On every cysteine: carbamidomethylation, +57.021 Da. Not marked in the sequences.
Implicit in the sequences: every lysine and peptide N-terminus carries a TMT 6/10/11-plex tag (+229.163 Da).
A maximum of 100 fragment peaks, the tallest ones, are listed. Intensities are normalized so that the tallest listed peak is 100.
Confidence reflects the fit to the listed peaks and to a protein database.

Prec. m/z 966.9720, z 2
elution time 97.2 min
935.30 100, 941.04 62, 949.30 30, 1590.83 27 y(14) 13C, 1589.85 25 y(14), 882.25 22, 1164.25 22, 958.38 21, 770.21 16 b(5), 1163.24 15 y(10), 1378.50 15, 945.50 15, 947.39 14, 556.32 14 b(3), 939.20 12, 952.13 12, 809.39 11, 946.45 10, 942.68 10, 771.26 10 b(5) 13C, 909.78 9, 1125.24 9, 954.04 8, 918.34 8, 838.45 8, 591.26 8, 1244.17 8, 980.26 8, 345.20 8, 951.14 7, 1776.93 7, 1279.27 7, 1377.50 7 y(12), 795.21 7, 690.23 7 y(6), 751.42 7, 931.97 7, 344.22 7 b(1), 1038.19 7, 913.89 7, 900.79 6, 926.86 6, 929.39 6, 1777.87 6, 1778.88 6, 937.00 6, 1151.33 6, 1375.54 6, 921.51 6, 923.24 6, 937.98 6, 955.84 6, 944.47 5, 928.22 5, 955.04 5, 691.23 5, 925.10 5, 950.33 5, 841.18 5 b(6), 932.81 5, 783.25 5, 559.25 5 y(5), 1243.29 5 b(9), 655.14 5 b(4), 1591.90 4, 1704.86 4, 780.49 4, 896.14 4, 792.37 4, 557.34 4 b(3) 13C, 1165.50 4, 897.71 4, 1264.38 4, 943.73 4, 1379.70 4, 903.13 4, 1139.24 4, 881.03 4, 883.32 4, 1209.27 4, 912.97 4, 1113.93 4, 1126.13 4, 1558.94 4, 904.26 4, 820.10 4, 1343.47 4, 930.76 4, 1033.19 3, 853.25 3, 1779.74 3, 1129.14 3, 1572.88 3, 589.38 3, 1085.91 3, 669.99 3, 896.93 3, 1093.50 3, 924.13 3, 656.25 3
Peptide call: NPDVDAICEMPSLSR
P(correct): 90%
Chemical formula: C77[13C]4H134N21[15N]O28S2; Calculated monoisotopic mass: 1931.9284 Da; Precursor error: +0.5 ppm; Matched intensity: 17%; Observed mass: 1931.929 Da; Residues whose order the peaks leave open: P2-D3, I7-E9, P11-R15

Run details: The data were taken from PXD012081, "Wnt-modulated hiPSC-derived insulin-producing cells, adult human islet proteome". Organism(s): Homo sapiens. Recorded for this sample: run type: fraction series; material: hiPSC-derived pancreatic endocrine cells and adult pancreatic islets (mixed in TMT pool); extract: basic pH reversed-phase peptide fraction. The proteins underwent trypsin digestion. The measurements used Orbitrap Fusion as the mass spectrometer and CID for fragmentation. Fragment m/z values are accurate only to about 0.5.